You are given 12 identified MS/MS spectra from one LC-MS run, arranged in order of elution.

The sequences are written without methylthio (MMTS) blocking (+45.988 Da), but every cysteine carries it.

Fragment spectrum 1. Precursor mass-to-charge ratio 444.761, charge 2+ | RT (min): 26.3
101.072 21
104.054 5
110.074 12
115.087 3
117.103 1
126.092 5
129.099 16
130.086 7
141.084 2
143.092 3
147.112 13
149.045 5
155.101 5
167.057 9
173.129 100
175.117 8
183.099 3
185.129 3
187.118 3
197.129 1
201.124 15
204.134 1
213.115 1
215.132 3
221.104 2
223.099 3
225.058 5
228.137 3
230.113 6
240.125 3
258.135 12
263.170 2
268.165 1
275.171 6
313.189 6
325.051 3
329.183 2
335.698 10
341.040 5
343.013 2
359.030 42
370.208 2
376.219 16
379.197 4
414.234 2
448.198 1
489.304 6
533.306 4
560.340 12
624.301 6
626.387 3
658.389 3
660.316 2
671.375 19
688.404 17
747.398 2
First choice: TVQALTQK - very strong
Peaks accounted for:
ion	m/z
a2	173.129
imm Q	101.072
y6-17	671.375
y6	688.404
y3	376.219
b2	201.124
y1	147.112
y5	560.340
y6-18(2+)	335.698
y1-17	130.086
y4	489.304
TQ internal	230.113
y2	275.171
QAL internal	313.189
AL internal	185.129
b3	329.183
QALT internal	414.234

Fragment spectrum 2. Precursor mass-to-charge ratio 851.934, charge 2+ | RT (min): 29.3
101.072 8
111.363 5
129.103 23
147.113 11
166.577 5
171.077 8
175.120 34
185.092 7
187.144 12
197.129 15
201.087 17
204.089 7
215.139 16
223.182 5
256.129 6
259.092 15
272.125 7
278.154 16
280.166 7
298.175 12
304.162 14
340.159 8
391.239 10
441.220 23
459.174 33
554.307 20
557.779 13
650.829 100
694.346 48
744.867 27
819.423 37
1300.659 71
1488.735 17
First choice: LTTSPAQNAHQLHER - very strong
Peaks accounted for:
ion	m/z
y11(2+)	650.829
y11	1300.659
y12(2+)	694.346
y6	819.423
y1	175.120
y13(2+)	744.867
y3	441.220
y4	554.307
y13	1488.735
b2	215.139
b2-18	197.129
y2	304.162
y9-18(2+)	557.779
a2	187.144
b3-18	298.175
imm Q	101.072
SP internal	185.092
SPA internal	256.129

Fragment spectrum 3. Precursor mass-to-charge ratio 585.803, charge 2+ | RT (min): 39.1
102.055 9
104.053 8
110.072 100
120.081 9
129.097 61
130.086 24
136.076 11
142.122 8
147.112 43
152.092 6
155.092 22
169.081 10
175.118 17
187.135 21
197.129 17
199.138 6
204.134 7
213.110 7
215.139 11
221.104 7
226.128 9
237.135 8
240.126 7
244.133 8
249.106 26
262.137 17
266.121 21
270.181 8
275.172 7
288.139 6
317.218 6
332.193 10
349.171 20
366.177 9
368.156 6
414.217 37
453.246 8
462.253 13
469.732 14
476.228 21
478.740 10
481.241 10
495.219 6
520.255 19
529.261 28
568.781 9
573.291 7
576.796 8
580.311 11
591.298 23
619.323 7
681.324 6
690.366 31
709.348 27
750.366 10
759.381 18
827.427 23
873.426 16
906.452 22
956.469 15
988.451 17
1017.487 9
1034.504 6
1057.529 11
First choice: LTEHVELSDK - very strong
Peaks accounted for:
ion	m/z
imm H	110.072
y1	147.112
y7(2+)	414.217
y6	690.366
y9(2+)	529.261
b6	709.348
y1-17	130.086
y5	591.298
y7	827.427
y3	349.171
y9-18(2+)	520.255
y2	262.137
b2-18	197.129
y8	956.469
y8-18(2+)	469.732
y4	462.253
y9	1057.529
b2	215.139
b5	580.311
y8(2+)	478.740
b4	481.241
imm E	102.055
EHV internal	366.177
prec-18(2+)	576.796
a4	453.246
y2-18	244.133
HV internal	237.135
y5-18	573.291
TEH internal	368.156
EHVE internal	495.219

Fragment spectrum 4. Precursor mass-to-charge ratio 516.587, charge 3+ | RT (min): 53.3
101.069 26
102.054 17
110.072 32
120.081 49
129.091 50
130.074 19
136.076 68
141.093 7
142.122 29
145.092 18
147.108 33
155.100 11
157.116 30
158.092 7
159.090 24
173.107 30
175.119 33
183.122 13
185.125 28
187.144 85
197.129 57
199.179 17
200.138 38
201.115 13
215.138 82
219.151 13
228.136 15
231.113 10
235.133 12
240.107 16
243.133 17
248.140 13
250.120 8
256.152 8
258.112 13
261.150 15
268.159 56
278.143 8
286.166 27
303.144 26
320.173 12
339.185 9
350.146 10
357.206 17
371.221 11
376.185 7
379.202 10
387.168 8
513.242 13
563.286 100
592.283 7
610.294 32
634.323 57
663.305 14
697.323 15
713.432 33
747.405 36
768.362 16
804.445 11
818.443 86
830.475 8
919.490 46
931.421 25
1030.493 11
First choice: IEQFVYASPHDNK - very strong
Peaks accounted for:
ion	m/z
a2	215.138
imm Y	136.076
imm F	120.081
y5	610.294
imm H	110.072
y8	931.421
imm E	102.054
b2	243.133
y7	768.362
y6	697.323
y4	513.242
y9	1030.493
PHD internal	350.146
y5-18	592.283
y3	376.185

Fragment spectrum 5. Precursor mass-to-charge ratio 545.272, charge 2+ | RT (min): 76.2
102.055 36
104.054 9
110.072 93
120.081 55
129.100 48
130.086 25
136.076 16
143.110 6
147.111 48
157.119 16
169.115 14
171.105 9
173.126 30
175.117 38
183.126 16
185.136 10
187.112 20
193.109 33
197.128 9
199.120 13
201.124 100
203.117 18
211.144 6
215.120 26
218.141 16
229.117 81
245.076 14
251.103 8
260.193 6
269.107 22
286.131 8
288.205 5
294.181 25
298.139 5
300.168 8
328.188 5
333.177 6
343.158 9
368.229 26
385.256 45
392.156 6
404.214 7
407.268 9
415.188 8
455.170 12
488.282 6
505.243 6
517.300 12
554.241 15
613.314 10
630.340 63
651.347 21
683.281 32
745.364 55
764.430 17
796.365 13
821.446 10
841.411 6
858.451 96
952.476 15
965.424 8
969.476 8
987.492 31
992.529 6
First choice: HMDAVELFK - very strong
Peaks accounted for:
ion	m/z
imm H	110.072
imm F	120.081
y1	147.111
imm E	102.055
b6	683.281
y2	294.181
y1-17	130.086
b2	269.107
b5	554.241
y8	952.476
b7	796.365
b4	455.170
y7	821.446
y3	407.268
imm M	104.054
Further peaks fit a co-eluting peptide: VELDNMPLR (2+, m/z 543.78): b2 229.117, y2 288.205, y3 385.256, y5 630.340, y6 745.364, y7 858.451, y8 987.492

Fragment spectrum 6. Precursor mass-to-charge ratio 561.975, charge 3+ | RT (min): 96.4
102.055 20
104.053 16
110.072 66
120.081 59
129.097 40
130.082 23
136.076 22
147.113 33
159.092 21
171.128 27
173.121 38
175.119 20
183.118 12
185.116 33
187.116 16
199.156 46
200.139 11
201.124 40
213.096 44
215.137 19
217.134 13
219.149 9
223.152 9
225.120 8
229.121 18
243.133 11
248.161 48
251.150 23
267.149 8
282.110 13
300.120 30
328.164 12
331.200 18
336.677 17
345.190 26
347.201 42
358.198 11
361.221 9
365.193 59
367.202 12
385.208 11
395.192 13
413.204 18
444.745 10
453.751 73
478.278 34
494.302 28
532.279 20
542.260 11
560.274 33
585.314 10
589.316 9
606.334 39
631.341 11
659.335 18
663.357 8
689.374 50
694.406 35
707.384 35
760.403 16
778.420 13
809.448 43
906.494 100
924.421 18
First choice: NLHLQTAPDSLFVTK - very strong
Peaks accounted for:
ion	m/z
y8	906.494
y8(2+)	453.751
imm H	110.072
b3	365.193
imm F	120.081
b6-18	689.374
y2	248.161
y7	809.448
SL internal	201.124
b5	606.334
b6	707.384
b4	478.278
PDSLF internal	560.274
y1	147.113
PDS internal	300.120
y4	494.302
b6-18(2+)	345.190
LH internal	251.150
PDSL internal	413.204
b7	778.420
PDS-18 internal	282.110
a2	200.139
y8-18(2+)	444.745

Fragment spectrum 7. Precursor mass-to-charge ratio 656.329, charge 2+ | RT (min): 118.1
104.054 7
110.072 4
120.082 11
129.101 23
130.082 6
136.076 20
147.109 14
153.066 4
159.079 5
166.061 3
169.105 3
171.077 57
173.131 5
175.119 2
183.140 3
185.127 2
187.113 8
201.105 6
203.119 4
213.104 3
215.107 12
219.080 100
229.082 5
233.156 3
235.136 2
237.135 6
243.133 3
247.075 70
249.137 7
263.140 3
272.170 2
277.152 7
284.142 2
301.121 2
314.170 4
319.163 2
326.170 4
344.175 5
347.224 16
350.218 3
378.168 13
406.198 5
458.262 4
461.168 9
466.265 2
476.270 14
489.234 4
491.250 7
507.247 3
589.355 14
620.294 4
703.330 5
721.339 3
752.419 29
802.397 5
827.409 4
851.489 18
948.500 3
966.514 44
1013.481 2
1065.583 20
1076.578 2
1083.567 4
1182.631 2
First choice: DMVDVYLETVK - very strong
Peaks accounted for:
ion	m/z
a2	219.080
b2	247.075
y8	966.514
y6	752.419
y1-18	129.101
y9	1065.583
imm Y	136.076
y7	851.489
y5	589.355
y4	476.270
DVY internal	378.168
b4	461.168
DVYL internal	491.250
imm M	104.054
YLE internal	406.198
y4-18	458.262
VDV internal	314.170
YLET internal	507.247
y8-18	948.500
LE internal	243.133
VY internal	263.140

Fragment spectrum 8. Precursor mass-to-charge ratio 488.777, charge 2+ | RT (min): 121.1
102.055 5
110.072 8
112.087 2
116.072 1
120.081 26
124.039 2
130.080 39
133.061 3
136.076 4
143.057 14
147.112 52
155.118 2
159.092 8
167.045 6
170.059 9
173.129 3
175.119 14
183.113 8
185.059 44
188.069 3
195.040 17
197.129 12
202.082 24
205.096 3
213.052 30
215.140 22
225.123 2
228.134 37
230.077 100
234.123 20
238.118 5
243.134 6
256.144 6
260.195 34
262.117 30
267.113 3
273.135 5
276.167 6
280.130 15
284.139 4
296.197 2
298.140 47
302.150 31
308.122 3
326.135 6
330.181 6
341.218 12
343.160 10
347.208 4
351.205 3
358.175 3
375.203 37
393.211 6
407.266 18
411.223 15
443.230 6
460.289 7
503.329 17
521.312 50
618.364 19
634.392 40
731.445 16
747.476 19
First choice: DNLLNFIK - very strong
Peaks accounted for:
ion	m/z
b2	230.077
y1	147.112
y4	521.312
y5	634.392
LNF internal	375.203
NL internal	228.134
y2	260.195
NF internal	262.117
b2-17	213.052
imm F	120.081
a2	202.082
NF-28 internal	234.123
y6	747.476
y3	407.266
NLL internal	341.218
b3	343.160
b3-17	326.135

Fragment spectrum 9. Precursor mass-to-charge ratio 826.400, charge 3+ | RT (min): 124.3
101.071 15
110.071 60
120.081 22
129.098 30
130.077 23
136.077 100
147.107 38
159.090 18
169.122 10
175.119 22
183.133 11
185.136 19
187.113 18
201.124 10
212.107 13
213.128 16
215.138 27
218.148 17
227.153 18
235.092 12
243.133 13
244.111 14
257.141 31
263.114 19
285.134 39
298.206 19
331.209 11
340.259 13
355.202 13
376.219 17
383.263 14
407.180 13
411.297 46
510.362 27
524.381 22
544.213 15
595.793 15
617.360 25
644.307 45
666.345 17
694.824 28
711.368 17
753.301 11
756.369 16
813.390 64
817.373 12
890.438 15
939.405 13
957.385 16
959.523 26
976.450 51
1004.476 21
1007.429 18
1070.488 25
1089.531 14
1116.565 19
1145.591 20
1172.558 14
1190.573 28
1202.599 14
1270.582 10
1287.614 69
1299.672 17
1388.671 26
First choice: HFSGDVLGYITPWNSHGYDIAK - very strong
Peaks accounted for:
ion	m/z
imm Y	136.077
b12	1287.614
b8	813.390
imm H	110.071
b9	976.450
y11(2+)	644.307
b2	285.134
a2	257.141
b11	1190.573
y12(2+)	694.824
IT internal	215.138
y12	1388.671
imm F	120.081
y9	1004.476
imm W	159.090
y2	218.148
y6	666.345
b7	756.369
y8	890.438
b5	544.213
b11(2+)	595.793
b10	1089.531
b11-18	1172.558
y11-17	1270.582
y2-17	201.124

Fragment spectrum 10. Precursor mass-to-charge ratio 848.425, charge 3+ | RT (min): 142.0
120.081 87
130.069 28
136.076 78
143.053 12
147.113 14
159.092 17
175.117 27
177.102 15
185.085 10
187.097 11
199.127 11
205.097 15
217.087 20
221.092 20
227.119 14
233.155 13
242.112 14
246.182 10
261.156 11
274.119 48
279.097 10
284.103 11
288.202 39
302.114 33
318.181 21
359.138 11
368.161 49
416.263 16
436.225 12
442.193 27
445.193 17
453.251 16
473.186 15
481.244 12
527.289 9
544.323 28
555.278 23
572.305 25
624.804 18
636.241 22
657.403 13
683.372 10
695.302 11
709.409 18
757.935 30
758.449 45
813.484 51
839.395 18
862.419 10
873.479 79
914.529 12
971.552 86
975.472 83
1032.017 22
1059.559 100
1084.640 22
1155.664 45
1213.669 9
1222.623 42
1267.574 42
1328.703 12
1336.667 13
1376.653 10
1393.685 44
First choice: YGFLLPESQIKPTCEETMLAVK - strong
Peaks accounted for:
ion	m/z
imm F	120.081
y17(2+)	975.472
imm Y	136.076
b3	368.161
y11	1267.574
PESQ internal	442.193
PESQI internal	555.278
y18(2+)	1032.017
GFL internal	318.181
b2	221.092
a4	453.251
y1	147.113
b4	481.244
PESQIK internal	683.372
y15(2+)	862.419
y2	246.182
Further peaks fit a co-eluting peptide: DWGNYWDTIQQLR (2+, m/z 847.90): y1 175.117, y2 288.202, b2 302.114, b3 359.138, y3 416.263, y4 544.323, b5 636.241, y5 657.403, y6 758.449, y7 873.479, y8 1059.559, y9 1222.623, y10 1336.667, y11 1393.685

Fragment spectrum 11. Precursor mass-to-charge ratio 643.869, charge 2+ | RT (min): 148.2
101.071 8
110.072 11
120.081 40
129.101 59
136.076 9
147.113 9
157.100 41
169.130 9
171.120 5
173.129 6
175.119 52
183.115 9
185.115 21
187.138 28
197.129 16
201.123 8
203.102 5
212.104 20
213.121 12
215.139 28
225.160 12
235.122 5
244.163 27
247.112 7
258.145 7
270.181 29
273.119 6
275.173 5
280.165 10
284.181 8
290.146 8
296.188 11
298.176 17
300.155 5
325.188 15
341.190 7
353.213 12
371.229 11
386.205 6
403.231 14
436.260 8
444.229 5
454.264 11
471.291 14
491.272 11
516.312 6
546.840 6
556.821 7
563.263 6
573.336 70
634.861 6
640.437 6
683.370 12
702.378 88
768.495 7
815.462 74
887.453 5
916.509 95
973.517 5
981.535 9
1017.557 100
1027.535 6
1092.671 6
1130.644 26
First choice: GVLTTIEGIIDR - very strong
Peaks accounted for:
ion	m/z
y9	1017.557
y8	916.509
y6	702.378
y7	815.462
y5	573.336
a2	129.101
y1	175.119
b3	270.181
LT internal	215.139
y10	1130.644
LT-18 internal	197.129
y3	403.231
b4	371.229
b5-18	454.264
y2	290.146
y10-18(2+)	556.821
y2-17	273.119
y4	516.312
prec-18(2+)	634.861
y3-17	386.205
IEG internal	300.155
TT internal	203.102

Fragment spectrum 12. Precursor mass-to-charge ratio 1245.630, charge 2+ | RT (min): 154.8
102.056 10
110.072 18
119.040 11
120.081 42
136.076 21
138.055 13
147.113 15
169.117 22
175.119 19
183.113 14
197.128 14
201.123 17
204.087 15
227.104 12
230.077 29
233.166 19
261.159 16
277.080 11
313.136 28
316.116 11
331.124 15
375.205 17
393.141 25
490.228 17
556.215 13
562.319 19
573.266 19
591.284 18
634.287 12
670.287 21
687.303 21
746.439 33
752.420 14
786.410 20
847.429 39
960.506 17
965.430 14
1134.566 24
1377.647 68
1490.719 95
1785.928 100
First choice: LFNDTNPVVLNESWDALNSITK - very strong
Peaks accounted for:
ion	m/z
y16	1785.928
y13	1490.719
y12	1377.647
imm F	120.081
y7	746.439
ND internal	230.077
y10	1134.566
b6-18	687.303
y14-18(2+)	786.410
y5	562.319
b5-18	573.266
a2	233.166
b5	591.284
SI internal	201.123
b3	375.205
b4	490.228
b2	261.159
y1	147.113
NDT internal	331.124
SI-18 internal	183.113
PV internal	197.128
imm E	102.056

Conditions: Species: Gallus gallus. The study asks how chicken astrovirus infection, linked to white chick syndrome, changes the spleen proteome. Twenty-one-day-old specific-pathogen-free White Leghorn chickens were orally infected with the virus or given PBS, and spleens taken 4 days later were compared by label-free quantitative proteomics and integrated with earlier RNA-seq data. The protease used was trypsin. Source instrument: Q Exactive.